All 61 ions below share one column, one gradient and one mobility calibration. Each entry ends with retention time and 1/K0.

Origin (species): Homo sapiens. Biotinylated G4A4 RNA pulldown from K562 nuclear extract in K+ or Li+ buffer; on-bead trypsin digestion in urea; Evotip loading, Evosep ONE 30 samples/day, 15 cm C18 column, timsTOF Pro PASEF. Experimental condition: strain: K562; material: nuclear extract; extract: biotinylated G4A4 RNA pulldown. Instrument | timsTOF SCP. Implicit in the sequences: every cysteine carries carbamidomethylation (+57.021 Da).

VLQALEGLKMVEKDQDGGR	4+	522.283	27.6	0.829
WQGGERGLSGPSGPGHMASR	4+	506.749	14.8	0.834
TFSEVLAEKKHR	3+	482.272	12.3	0.802
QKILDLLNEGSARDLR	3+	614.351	27.4	0.910
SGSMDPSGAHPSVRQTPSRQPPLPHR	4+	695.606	12.9	0.915
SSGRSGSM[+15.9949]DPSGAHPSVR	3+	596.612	6.9	0.839
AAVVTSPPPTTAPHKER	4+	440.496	10.2	0.767
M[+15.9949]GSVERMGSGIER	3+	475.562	13.4	0.742
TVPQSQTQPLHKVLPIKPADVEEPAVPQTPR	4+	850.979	22.5	1.034
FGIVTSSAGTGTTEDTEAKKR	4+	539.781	15.4	0.827
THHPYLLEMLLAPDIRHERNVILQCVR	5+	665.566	35.7	0.926
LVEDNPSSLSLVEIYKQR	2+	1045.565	30.2	1.234
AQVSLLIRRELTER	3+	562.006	24.6	0.813
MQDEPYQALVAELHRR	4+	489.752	30.0	0.756
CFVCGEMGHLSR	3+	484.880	20.2	0.801
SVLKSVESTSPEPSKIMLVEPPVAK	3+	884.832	26.5	1.037
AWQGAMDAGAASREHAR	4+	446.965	14.4	0.752
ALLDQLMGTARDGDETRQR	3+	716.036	28.8	0.947
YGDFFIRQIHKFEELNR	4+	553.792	34.4	0.820
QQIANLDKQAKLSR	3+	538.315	14.1	0.844
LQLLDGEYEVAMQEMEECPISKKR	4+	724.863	34.9	0.905
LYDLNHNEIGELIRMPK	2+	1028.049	31.9	1.234
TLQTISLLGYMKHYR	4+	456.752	30.6	0.755
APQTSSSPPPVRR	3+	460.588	8.2	0.708
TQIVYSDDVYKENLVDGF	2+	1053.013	34.7	1.192
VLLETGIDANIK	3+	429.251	9.4	0.707
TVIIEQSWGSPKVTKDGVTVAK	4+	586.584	23.4	0.905
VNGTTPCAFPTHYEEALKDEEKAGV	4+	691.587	26.4	0.949
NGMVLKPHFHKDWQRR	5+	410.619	13.9	0.708
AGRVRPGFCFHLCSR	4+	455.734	18.8	0.810
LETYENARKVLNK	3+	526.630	16.1	0.793
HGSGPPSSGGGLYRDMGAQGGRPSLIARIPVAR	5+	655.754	23.3	0.943
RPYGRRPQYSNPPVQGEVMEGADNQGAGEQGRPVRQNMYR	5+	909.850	16.5	1.049
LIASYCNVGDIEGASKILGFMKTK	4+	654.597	36.5	0.880
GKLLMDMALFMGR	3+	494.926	39.1	0.769
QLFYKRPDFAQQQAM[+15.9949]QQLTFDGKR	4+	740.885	23.1	0.947
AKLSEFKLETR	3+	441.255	17.6	0.707
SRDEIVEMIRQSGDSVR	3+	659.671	25.9	0.947
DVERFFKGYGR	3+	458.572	22.3	0.760
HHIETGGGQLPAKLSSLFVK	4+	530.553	27.1	0.870
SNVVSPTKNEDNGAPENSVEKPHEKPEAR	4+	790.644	10.3	0.973
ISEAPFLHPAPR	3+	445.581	20.8	0.782
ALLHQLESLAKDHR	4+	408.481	23.7	0.693
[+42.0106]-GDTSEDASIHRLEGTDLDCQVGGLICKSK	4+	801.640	29.6	1.003
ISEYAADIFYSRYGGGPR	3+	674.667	29.6	0.902
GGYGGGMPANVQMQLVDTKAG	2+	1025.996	28.3	1.148
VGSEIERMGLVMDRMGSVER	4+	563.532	29.8	0.839
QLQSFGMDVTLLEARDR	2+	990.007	32.9	1.217
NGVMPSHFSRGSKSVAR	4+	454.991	10.8	0.768
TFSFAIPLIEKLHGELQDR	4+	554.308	41.6	0.807
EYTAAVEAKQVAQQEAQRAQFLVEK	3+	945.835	31.1	1.166
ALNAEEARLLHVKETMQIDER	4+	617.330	24.6	0.893
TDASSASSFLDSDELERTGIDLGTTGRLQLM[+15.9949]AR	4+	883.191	36.4	1.051
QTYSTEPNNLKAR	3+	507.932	12.1	0.809
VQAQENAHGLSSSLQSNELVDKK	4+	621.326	18.2	0.913
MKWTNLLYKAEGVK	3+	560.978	28.0	0.836
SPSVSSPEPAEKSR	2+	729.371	9.3	0.952
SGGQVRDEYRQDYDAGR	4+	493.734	12.4	0.779
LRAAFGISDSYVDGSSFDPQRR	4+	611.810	27.3	0.894
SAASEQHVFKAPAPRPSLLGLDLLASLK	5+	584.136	36.8	0.870
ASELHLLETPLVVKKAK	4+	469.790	22.4	0.806